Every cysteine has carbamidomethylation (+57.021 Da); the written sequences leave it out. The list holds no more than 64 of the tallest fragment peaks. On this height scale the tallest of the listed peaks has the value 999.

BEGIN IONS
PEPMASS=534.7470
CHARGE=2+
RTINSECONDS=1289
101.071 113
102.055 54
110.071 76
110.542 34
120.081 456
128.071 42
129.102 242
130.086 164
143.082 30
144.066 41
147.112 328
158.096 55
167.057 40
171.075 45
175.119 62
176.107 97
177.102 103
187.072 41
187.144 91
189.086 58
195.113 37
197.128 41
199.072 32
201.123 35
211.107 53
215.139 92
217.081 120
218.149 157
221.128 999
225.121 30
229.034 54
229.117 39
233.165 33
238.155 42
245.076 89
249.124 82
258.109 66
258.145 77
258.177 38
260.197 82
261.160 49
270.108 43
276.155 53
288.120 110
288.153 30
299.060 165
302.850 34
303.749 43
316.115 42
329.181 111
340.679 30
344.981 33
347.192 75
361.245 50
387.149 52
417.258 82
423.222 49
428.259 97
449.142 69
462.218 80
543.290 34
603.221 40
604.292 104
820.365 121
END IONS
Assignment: TFSEAADEAK
Confidence: very strong
Modifications: none; Calculated mass: 1067.4771 Da; Precursor mass error: +2.2 ppm; Intensity explained: 62%; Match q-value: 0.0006; From protein: Titin (sls, Q9I7U4); Position in protein: 16281-16290; Taxon: Drosophila melanogaster; Observed mass: 1067.479 Da; Order not fixed by the main ion series: T1-F2, S3-E4
Peak assignments: 102.055 = imm E | 120.081 = imm F | 129.102 = y1-H2O | 130.086 = y1-NH3 | 143.082 = internal AA | 147.112 = y1 | 187.072 = internal AD | 189.086 = internal SE-CO | 199.072 = internal SE-H2O | 201.123 = y2-NH3 | 217.081 = internal SE | 218.149 = y2 | 221.128 = a2 | 245.076 = internal DE | 249.124 = b2 | 258.109 = internal AAD | 270.108 = internal SEA-H2O | 288.120 = internal SEA | 316.115 = internal ADE | 329.181 = y3-H2O | 347.192 = y3 | 387.149 = internal EAAD | 462.218 = y4 | 604.292 = y6 | 820.365 = y8

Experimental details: Sample species: Drosophila melanogaster. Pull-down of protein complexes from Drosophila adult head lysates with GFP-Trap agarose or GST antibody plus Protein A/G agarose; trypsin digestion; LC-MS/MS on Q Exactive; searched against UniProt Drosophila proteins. Sample details: extract: affinity pull-down. Digestion enzyme: trypsin. Acquisition: HCD on Q Exactive.